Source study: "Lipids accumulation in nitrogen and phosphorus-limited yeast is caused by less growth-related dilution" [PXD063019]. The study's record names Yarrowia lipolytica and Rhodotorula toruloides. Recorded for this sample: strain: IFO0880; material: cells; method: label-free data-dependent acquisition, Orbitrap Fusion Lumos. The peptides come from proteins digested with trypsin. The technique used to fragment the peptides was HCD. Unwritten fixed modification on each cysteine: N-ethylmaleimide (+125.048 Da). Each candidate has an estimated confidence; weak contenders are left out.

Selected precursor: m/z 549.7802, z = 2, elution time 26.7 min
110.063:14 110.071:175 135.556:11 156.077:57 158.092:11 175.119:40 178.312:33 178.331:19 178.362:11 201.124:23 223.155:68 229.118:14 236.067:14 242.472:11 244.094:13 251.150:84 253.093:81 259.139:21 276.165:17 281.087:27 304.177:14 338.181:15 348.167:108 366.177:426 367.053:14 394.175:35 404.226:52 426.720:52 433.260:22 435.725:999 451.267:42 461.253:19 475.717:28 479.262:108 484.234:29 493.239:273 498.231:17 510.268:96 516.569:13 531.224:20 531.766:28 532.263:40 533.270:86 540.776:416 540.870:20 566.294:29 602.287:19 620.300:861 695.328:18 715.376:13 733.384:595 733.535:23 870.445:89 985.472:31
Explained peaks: y7++ at 435.725 | y5 at 620.300 | y6 at 733.384 | b3 at 366.177 | p-H2O++ at 540.776 | y8++ at 493.239 | imm(H) at 110.071 | b4 at 479.262 | y7 at 870.445 | y4 at 533.270 | int(HL) at 251.150 | int(DH) at 253.093 | int(HL-CO) at 223.155 | y7-H2O++ at 426.720 | y3 at 404.226 | a4 at 451.267 | y1 at 175.119 | y8 at 985.472 | b5 at 566.294 | y8-H2O++ at 484.234 | a2 at 201.124 | y2-NH3 at 259.139 | b4-H2O at 461.253 | y5-H2O at 602.287 | y2 at 276.165 | a3 at 338.181 | b2 at 229.118 | y6-H2O at 715.376 | y1-NH3 at 158.092
Sequence: LDHLSEQTR [confident, 99%]
Elemental formula: C45H75N15O17 | Monoisotopic mass: 1097.5465 Da | Intensity explained: 87% | Bond coverage: 8 of 8 | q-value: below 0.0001 | Cleavage: one end was not made by the enzyme